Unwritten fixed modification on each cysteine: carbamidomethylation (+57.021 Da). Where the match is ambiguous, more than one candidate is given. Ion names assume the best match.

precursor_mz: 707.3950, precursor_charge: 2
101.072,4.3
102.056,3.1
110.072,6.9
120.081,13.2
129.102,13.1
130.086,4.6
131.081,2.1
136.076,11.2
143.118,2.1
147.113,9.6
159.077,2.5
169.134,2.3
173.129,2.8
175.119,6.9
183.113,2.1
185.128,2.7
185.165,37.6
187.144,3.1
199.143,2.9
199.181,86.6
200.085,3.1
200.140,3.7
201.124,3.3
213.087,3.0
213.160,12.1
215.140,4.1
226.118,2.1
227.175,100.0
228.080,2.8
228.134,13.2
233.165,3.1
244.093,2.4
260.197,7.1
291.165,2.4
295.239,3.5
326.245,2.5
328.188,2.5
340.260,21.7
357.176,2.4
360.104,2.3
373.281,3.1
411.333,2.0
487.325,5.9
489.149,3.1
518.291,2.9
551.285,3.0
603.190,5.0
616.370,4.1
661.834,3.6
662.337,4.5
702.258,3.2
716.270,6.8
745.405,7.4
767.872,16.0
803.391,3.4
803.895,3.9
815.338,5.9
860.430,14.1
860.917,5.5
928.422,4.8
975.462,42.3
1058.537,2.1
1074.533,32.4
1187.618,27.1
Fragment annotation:
- 147.113: y1
- 260.197: y2
- 373.281: y3
- 487.325: y4
- 616.370: y5
- 745.405: y6
- 860.430: y7
- 975.462: y8
- 1074.533: y9
- 1187.618: y10
- 227.175: b2
- 340.260: b3
- 129.102: y1-H2O
- 130.086: y1-NH3
- 199.181: a2
- 185.165: internal LV-CO
- 200.140: internal NI-CO
- 213.160: internal LV
- 228.134: internal NI
- 244.093: internal EN
- 326.245: internal LLV
- 328.188: internal LVD
- 357.176: internal ENI
- 360.104: internal DDE
- 489.149: internal DDEE
- 102.056: E immonium
Top candidate: LLLVDDEENILK
Confidence: 0.99
Mass error: -0.6 ppm | Protein match: histidine kinase (hsfB, Q1D1F8) | Organism: Myxococcus xanthus

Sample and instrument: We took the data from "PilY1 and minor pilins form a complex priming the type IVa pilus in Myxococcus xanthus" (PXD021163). The sample material stems from Myxococcus xanthus DK 1622. Experimental condition: strain: DK1622 derivative. Proteolysis: trypsin. Instrument | Q Exactive.